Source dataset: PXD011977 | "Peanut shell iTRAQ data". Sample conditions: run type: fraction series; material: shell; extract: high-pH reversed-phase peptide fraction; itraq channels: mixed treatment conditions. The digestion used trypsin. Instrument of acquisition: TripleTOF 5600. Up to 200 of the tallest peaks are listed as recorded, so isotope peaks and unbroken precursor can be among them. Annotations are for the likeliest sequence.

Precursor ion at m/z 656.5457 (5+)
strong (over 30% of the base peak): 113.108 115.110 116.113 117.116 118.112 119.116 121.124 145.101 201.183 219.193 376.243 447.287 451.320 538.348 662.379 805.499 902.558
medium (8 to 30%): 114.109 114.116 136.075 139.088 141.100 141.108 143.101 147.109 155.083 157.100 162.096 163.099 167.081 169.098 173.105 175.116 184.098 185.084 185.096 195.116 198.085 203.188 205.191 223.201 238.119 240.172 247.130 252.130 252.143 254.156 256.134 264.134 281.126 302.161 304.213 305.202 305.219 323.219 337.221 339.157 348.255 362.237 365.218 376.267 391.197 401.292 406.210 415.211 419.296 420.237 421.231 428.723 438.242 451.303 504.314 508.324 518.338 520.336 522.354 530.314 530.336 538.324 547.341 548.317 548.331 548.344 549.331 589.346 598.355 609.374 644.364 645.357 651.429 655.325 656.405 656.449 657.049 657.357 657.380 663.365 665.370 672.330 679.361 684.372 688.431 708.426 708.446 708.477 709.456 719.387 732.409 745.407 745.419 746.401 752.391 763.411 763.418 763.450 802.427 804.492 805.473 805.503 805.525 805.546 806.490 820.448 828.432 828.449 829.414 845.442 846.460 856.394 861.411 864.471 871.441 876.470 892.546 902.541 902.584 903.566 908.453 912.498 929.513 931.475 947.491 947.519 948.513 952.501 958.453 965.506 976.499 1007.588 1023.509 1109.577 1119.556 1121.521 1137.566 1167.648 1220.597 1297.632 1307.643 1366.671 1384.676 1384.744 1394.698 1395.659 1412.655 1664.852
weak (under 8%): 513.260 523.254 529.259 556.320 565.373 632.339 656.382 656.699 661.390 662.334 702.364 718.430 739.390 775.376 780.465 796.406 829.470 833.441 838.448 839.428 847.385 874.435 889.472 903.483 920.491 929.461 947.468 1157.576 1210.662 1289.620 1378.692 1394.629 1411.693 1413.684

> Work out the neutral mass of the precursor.
A neutral mass of 3277.692 Da follows from (m/z − 1.00728) × 5.

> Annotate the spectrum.
y1 +K(+304.21) = 451.320, y2 +S = 538.348, y3 +I = 651.429, y4 +G = 708.446, y5 +P = 805.503, y6 +P = 902.558, y9++ +TSS = 589.346, y16++ = 948.513, y22+++ = 839.428, b1 +(+304.21)-A = 376.243, b2 +A = 447.287, b3 +T = 548.331, b4 +N = 662.379, b5 +T = 763.418, b6 +T = 864.471, b7 +T = 965.506, b3-H2O = 530.314, b4-H2O = 644.364, b4-NH3 = 645.357, b5-H2O = 745.419, b5-NH3 = 746.401, b6-H2O = 846.460, b7-H2O = 947.491, b11-NH3 = 1366.671, a1 = 348.255, a2 = 419.296, a3 = 520.336, int. PPG = 252.130, int. PPGI = 365.218, int. PRPS = 438.242, imm Y = 136.075, reporter ion = 113.108, reporter ion = 114.109, reporter ion = 114.116, reporter ion = 115.110, reporter ion = 116.113, reporter ion = 117.116, reporter ion = 118.112, reporter ion = 119.116, y4 isotope = 709.456, y6 isotope = 903.566

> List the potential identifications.
(+304.21)-AATNTTTPASYPRPSPPSTSSPPGISK(+304.21)
Confidence in the match: very strong
Alternative assignments: n/a

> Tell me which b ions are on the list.
b1, b2, b3, b4, b5, b6 and b7.

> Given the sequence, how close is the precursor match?
Compared with the calculated m/z (656.5554), the error amounts to -14.7 ppm.

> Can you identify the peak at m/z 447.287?
You are looking at b2 at m/z 447.287, which corresponds to the first 2 residues (AA), charge 1+.

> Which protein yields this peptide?
NADH:ubiquinone oxidoreductase-like 20kDa subunit domain-containing protein (Ahy_B06g085847, A0A444YVR7), residues 32 to 58 (not unique: other genes encoding it, 1).